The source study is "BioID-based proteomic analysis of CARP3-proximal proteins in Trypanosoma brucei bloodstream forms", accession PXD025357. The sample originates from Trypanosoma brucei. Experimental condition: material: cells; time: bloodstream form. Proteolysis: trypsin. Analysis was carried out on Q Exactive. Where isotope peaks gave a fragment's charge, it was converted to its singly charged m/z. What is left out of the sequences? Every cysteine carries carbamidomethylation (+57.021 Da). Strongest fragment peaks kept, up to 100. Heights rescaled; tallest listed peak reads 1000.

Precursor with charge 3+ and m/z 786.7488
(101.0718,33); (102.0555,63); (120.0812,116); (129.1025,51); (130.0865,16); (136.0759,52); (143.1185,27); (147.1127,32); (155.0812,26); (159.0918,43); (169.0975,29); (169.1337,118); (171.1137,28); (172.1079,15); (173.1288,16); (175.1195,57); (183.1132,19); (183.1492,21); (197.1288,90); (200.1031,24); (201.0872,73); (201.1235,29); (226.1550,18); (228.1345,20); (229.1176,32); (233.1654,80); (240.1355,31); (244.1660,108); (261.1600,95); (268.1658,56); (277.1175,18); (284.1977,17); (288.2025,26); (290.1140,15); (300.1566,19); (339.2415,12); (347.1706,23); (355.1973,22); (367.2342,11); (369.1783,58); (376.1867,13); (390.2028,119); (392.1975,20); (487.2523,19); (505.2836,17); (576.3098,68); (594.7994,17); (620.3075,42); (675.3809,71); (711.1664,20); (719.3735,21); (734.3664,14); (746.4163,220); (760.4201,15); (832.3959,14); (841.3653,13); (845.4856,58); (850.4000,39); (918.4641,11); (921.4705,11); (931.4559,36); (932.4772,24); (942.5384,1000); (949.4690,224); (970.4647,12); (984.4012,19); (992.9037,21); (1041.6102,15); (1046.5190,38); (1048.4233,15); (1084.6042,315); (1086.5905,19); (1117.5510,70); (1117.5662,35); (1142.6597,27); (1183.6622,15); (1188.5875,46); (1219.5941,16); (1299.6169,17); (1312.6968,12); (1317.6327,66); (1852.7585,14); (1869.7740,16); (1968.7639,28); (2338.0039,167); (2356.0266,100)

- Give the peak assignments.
  175.1195 -> y1+ +R | 576.3098 -> y5+ | 675.3809 -> y6+ +V | 746.4163 -> y7+ +A | 845.4856 -> y8+ +V | 942.5384 -> y9+ +P | 1041.6102 -> y10+ +V | 197.1288 -> b2+ +VP | 719.3735 -> b6+ | 949.4690 -> b8+ +TE | 1046.5190 -> b9+ +P | 1117.5510 -> b10+ +A | 1188.5875 -> b11+ +A | 1317.6327 -> b12+ +E | 931.4559 -> b8-H2O+ | 1299.6169 -> b12-H2O+ | 169.1337 -> a2+ | 921.4705 -> a8+ | 143.1185 -> internal VA-CO | 169.0975 -> internal PA | 171.1137 -> internal VA | 173.1288 -> internal VT-CO | 183.1132 -> internal VT-H2O | 201.0872 -> internal AE | 201.1235 -> internal VT | 229.1176 -> internal LD | 233.1654 -> internal FL-CO | 240.1355 -> internal PAA | 261.1600 -> internal FL | 268.1658 -> internal PVA | 300.1566 -> internal AEV | 367.2342 -> internal VPVA | 369.1783 -> internal EPAA | 376.1867 -> internal FLD | 392.1975 -> internal PFF | 505.2836 -> internal PFFL | 620.3075 -> internal PFFLD | 101.0718 -> Imm-Q | 102.0555 -> Imm-E | 120.0812 -> Imm-F

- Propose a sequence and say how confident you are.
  {"VPFFLDTEPAAEVPVAVTQTAR": 0.99}

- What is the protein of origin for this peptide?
  Uncharacterized protein (Tb08.12O16.500, Q57YE3), residues 621 to 642.